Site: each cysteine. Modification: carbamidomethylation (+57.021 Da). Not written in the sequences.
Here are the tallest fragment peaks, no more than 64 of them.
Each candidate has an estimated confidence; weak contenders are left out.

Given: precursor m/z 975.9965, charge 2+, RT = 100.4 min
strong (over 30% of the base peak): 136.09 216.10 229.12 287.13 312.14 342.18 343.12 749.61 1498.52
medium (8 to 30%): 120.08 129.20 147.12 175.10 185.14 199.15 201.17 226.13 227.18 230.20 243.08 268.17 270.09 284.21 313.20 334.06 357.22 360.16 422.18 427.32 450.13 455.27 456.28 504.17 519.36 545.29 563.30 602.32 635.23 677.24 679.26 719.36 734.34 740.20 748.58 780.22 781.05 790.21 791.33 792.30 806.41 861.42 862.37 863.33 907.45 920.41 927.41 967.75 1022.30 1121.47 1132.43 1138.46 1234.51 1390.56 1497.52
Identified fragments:
- y1 +R, 175.10
- y2 +H, 312.14
- y5 +SYD, 677.24
- y7 +AL, 861.42
- b2 +VE, 229.12
- b3 +I, 342.18
- b4 +L, 455.27
- a2, 201.17
- a4 or y3, 427.32
- immonium Y, 136.09
- y7 iso1, 862.37
Possible sequences:
1. VEILPMMYLALSYDHR, probability 0.99
PTMs: none; Monoisotopic mass: 1949.9743 Da; Error: +2.1 ppm; Observed mass: 1949.978 Da

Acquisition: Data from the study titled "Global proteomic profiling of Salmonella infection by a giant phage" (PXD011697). The sample was sourced from Salmonella phage SPN3US. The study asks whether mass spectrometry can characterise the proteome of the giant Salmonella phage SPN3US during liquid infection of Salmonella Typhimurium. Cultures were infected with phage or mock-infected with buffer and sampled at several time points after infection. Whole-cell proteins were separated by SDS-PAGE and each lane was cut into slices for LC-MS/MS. Sample details: material: cells; medium: M9CA medium with glucose. Protease used: trypsin. Instrument of acquisition: Orbitrap Fusion Lumos. Low-resolution MS/MS; allow 0.5 m/z on fragment masses.